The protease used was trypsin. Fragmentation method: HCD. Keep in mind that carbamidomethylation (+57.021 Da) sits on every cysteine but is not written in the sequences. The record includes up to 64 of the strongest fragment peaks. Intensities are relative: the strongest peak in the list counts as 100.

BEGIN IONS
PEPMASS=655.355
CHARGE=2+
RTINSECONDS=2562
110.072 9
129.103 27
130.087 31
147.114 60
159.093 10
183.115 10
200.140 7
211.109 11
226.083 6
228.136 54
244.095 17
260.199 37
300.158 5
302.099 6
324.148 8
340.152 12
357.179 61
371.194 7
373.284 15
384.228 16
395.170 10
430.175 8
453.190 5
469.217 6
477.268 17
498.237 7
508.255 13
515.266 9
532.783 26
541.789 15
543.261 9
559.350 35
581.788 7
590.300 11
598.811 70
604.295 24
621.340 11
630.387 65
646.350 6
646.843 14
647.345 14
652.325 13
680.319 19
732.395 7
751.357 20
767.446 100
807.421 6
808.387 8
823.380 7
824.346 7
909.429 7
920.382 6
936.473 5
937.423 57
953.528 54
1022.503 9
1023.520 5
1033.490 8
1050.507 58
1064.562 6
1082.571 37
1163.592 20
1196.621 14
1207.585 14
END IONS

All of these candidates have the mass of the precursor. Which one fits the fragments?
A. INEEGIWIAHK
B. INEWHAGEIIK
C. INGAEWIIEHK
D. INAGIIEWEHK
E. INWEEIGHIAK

B
How many b and y ions does each candidate match? 12 for A, 23 for B, 7 for C, 7 for D and 10 for E.

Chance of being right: 0.99
Matched peaks: {"147.114": "y1 +K", "260.199": "y2 +I", "373.284": "y3 +I", "559.350": "y5 +GE", "630.387": "y6 +A", "767.446": "y7 +H", "384.228": "y7++", "953.528": "y8 +W", "477.268": "y8++", "1082.571": "y9 +E", "541.789": "y9++", "1196.621": "y10 +N", "598.811": "y10++", "228.136": "b2 +IN", "357.179": "b3 +E", "543.261": "b4 +W", "680.319": "b5 +H", "751.357": "b6 +A", "808.387": "b7 +G", "937.423": "b8 +E", "469.217": "b8++", "1050.507": "b9 +I", "1163.592": "b10 +I", "129.103": "y1-H2O", "130.087": "y1-NH3", "1064.562": "y9-H2O", "532.783": "y9-H2O++", "590.300": "y10-NH3++", "211.109": "b2-NH3", "340.152": "b3-NH3", "1033.490": "b9-NH3", "200.140": "a2", "515.266": "a4", "652.325": "a5", "909.429": "a8", "646.350": "p-H2O++", "646.843": "p-NH3++", "226.083": "int NE-H2O", "244.095": "int NE", "300.158": "int GEI", "324.148": "int WH", "371.194": "int AGEI", "395.170": "int HAGE", "430.175": "int NEW", "453.190": "int EWH", "110.072": "immonium H", "159.093": "immonium W", "647.345": "p-NH3++ iso1"}